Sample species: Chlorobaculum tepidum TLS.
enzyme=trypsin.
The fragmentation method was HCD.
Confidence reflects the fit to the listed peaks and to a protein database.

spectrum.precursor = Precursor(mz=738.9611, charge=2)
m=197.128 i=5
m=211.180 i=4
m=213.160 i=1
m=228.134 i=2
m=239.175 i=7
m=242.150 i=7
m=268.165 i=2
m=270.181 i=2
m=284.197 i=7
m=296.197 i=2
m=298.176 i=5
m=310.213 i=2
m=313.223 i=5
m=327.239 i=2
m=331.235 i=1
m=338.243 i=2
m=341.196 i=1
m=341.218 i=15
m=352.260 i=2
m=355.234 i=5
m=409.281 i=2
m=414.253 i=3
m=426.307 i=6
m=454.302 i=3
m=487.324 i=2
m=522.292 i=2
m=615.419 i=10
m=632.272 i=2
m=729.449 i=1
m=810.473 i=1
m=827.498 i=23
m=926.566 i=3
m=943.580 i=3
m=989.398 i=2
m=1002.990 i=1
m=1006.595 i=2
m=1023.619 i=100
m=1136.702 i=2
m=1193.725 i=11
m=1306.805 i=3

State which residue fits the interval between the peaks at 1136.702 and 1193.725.
The residue mass of glycine (G) is 57.021, which matches the gap of 57.023.

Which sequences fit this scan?
AVLGLPVPDITLLR
Probability: 0.99

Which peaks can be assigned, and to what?
197.128: int. PV | 213.160: int. VL | 268.165: int. GLP | 270.181: int. VLG | 284.197: b3 | 310.213: int. LPV | 313.223: a4 | 341.218: b4 | 414.253: y7++ | 426.307: a5 | 454.302: b5 | 522.292: int. PVPDI | 615.419: y5 | 810.473: y7-NH3 | 827.498: y7 | 926.566: y8 | 1006.595: y9-NH3 | 1023.619: y9 | 1136.702: y10 | 1193.725: y11 | 1306.805: y12